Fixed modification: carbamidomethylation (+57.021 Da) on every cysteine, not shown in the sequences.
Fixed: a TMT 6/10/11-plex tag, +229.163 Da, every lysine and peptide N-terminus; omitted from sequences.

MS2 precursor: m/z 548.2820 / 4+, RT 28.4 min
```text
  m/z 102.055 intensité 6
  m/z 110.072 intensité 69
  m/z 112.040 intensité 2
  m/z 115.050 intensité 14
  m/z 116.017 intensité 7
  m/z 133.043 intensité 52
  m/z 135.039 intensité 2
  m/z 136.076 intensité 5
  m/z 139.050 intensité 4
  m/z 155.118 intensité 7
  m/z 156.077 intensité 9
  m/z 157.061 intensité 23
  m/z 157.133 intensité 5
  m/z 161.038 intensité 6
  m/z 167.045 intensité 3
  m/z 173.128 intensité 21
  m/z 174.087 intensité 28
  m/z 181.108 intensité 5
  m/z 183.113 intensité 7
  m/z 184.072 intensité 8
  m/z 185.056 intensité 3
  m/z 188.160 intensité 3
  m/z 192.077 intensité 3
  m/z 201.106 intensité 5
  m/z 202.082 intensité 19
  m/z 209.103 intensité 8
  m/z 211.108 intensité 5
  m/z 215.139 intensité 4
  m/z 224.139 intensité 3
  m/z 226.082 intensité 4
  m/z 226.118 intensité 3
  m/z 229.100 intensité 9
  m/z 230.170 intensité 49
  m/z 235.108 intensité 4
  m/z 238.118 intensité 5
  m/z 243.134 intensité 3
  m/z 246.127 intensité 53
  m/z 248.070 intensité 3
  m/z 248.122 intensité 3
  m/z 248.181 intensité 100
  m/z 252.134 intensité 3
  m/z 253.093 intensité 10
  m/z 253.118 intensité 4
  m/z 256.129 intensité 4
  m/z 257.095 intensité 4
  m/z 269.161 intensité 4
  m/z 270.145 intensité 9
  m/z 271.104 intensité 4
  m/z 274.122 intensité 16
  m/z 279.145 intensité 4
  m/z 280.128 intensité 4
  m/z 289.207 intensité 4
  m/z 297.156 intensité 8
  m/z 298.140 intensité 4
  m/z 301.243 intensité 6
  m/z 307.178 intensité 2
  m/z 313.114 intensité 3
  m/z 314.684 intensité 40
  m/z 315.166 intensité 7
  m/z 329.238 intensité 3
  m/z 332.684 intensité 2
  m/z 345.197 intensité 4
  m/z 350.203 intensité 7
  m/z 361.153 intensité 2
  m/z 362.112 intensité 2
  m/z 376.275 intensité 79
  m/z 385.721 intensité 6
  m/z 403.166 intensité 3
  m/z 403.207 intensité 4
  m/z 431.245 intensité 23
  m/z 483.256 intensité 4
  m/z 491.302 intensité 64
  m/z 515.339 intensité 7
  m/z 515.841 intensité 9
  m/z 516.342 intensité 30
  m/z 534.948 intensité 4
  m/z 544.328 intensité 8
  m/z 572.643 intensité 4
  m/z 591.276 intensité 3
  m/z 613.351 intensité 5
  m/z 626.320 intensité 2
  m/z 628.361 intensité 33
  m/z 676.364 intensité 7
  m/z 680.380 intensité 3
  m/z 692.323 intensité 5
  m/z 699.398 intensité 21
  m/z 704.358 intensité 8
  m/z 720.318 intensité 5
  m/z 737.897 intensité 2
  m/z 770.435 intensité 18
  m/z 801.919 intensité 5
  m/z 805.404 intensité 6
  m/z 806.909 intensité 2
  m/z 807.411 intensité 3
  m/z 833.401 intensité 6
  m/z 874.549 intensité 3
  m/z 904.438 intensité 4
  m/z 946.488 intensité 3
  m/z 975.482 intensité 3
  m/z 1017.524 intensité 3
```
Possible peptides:
#1 NSLCIENSCIAAHDK [99%]
Theoretical neutral mass: 2189.0975 Da
Error: +0.7 ppm
Share of listed intensity explained: 44%
Bond coverage: 9 of 14
Species: Homo sapiens
Neutral mass: 2189.099 Da
Fragment annotation: 376.275 (y1) | 110.072 (H immonium) | 491.302 (y2) | 133.043 (C(cam) immonium) | 230.170 (tag ion) | 314.684 (y3 2+) | 628.361 (y3) | 431.245 (b2) | 699.398 (y4) | 770.435 (y5) | 704.358 (b4) | 544.328 (b3) | 350.203 (y4 2+) | 676.364 (a4) | 385.721 (y5 2+) | 102.055 (E immonium) | 403.166 (internal CIE) | 946.488 (b6) | 362.112 (internal NSC) | 361.153 (internal SLC)

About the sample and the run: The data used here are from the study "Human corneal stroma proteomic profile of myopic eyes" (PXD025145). Sampled organism(s): Homo sapiens. Conditions of this sample: run type: fraction series; material: corneal stroma tissue (surgical lenticule); clinical group: myopia; tmt channels: low myopia (3 pools) and high myopia (3 pools); fraction: fraction 8. Digest: trypsin. Instrument: Q Exactive, HCD.